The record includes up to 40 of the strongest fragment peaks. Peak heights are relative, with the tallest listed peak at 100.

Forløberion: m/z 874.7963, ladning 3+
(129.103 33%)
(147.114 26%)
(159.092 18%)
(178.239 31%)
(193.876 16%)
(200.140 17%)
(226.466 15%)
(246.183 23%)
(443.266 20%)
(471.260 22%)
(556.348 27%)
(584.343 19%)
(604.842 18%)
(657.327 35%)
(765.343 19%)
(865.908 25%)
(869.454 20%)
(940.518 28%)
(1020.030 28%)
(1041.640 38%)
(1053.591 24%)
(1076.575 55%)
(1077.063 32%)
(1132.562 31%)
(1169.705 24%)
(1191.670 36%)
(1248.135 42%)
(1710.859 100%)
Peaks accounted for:
y1 +K: 147.114
y2 +V: 246.183
y10: 1041.640
y12 +GA: 1169.705
y20++: 1020.030
y21++ +I: 1076.575
b4: 471.260
b5 +I: 584.343
b22++: 1132.562
y1-H2O: 129.103
a4: 443.266
a5: 556.348
imm. W: 159.092
Peptide matches:
- KDQVISDTGTSWLGAPNTIVSAIVK with a sodium ion in place of a proton (+21.982 Da); the site is not settled, probability 40%
- anything else, probability 60%

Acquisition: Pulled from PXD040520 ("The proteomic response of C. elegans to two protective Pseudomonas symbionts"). Organism: Caenorhabditis elegans. Conditions of this sample: material: whole body; genotype: wild type; treatment: Escherichia coli OP50 (control); time: 12 h post L4 (young adult); medium: peptone-free medium plates. The proteins were cleaved with trypsin. Mass spectrometer: Orbitrap Fusion Lumos. Fragmentation method: HCD.